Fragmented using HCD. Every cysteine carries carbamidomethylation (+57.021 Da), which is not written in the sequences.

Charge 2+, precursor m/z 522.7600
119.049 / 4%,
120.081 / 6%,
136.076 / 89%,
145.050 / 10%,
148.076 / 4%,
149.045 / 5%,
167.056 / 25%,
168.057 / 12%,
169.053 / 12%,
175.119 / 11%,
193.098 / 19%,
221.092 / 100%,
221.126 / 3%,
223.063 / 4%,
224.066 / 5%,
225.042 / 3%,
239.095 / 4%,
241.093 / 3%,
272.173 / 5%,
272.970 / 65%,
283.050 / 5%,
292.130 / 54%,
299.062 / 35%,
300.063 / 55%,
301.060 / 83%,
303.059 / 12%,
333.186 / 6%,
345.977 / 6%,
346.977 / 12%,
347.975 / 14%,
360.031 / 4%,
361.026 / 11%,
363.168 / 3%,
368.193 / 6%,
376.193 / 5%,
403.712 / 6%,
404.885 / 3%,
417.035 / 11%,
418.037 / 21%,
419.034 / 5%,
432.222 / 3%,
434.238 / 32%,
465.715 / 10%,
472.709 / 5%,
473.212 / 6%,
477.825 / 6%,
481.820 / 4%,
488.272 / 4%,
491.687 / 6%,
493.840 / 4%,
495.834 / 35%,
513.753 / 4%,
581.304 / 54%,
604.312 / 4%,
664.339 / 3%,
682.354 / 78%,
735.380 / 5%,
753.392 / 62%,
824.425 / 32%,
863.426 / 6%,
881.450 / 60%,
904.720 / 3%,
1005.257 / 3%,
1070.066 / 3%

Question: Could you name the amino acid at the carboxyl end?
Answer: The residue is glycine (G).

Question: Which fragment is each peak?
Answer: 333.186 [y3]; 434.238 [y4]; 581.304 [y5]; 682.354 [y6]; 753.392 [y7]; 824.425 [y8]; 881.450 [y9]; 221.092 [b2]; 292.130 [b3]; 363.168 [b4]; 664.339 [y6-H2O]; 735.380 [y7-H2O]; 368.193 [y7-H2O++]; 403.712 [y8-H2O++]; 432.222 [y9-H2O++]; 193.098 [a2]; 513.753 [precursor-H2O++]; 120.081 [immonium F]; 136.076 [immonium Y]

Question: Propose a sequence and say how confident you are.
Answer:
  YGAATFTRTG [99%]